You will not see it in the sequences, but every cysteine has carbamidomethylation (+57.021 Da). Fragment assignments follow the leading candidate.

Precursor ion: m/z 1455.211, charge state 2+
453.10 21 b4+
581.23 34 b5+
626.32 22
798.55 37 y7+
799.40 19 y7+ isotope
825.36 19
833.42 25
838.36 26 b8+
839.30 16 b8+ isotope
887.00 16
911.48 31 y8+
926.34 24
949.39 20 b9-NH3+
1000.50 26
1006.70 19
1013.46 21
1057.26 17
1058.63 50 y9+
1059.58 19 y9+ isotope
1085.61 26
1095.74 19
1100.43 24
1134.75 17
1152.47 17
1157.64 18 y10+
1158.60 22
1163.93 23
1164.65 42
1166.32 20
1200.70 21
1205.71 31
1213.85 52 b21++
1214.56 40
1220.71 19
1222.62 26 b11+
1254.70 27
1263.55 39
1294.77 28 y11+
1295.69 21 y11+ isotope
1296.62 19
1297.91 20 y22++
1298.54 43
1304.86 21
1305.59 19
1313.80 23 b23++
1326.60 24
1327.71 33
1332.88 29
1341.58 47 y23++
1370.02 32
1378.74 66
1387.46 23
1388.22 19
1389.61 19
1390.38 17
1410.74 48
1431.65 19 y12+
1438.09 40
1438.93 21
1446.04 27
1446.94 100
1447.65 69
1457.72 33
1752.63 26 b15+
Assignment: MPSHQGAEQQQQQHHVFISQVVTEK(+8.01)
Certainty: 99%
Modifications: a heavy SILAC label on K25
Formula: C118[13C]6H193N37[15N]2O40S
Monoisotopic mass: 2908.4130 Da
Matched intensity: 30%
Protein match: Protein transport protein Sec31A (SEC31A, O94979)
Protein's organism: Homo sapiens
Order not fixed by the main ion series: M1-P2, G6-E8, S19-V21, V22-T23, E24-K25

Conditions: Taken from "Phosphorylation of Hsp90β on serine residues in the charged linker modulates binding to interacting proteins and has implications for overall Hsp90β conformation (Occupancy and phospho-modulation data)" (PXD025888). Organism(s): Homo sapiens. Tandem mass spectra were obtained on Orbitrap Fusion. MS2 resolution: low (0.5 m/z tolerance).